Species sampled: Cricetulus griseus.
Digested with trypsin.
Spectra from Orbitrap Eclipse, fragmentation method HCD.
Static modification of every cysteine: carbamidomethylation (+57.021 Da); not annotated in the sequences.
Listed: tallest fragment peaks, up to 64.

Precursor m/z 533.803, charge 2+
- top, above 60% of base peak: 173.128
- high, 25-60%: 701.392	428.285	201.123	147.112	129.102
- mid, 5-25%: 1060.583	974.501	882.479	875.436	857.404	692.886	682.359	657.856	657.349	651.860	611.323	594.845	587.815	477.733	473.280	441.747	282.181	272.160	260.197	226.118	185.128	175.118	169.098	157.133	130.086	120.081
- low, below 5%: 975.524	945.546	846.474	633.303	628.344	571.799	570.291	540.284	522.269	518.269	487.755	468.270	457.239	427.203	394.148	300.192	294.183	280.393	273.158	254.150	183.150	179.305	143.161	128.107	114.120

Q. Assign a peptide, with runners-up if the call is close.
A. AISLAALHDR [99%]

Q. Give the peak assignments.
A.
157.133	a2
175.118	y1
185.128	b2
254.150	b3-H2O
272.160	b3
427.203	y3
441.747	y8^2
522.269	y4-H2O
540.284	y4
611.323	y5
682.359	y6
882.479	y8